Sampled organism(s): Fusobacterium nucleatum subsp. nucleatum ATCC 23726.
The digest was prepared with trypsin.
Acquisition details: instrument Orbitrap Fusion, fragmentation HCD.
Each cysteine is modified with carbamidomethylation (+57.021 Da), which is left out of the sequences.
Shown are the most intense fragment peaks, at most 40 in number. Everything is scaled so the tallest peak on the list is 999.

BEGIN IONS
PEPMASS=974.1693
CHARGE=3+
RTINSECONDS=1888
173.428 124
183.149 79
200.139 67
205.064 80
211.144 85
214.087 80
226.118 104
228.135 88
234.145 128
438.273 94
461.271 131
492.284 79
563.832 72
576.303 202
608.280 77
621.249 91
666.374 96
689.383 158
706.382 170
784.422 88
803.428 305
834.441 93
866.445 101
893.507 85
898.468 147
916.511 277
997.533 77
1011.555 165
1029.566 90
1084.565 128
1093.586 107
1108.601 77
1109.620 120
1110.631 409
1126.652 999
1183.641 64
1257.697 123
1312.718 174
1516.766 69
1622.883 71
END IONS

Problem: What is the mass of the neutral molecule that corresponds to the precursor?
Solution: Mass (neutral) 2919.486 Da, computed as (m/z − 1.00728) × 3.

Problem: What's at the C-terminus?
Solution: Lysine (K)

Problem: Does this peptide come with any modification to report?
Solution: Yes, as follows: oxidation on M12 and oxidation on M14.

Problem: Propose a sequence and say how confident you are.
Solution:
- KKGENLNNLVFM[Oxidation]GM[Oxidation]GEPLLNIDNLSK (almost certain, 99%)

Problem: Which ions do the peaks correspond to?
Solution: 1126.65 -> y10; 1110.63 -> b10; 803.43 -> y7; 916.51 -> y8; 576.30 -> y5; 1312.72 -> y12; 1011.56 -> b9; 689.38 -> y6; 898.47 -> b8; 461.27 -> y4; 234.15 -> y2; 1257.70 -> b11; 1109.62 -> y10-NH3; 1093.59 -> b10-NH3; 438.27 -> internal PLLN; 784.42 -> b7; 228.14 -> internal NL; 211.14 -> internal PL; 205.06 -> internal M[Oxidation]G; 183.15 -> internal PL-CO; 563.83 -> y10(2+); 1516.77 -> y14; 200.14 -> internal NL-CO

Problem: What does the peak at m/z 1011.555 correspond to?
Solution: Ion b9 is the peak at m/z 1011.555: the first 9 residues (KKGENLNNL), charge 1+.

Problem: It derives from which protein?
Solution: Probable dual-specificity RNA methyltransferase RlmN (rlmN, Q8RFZ9), residues 157 to 182.

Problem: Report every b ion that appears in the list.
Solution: b7, b8, b9, b10 and b11.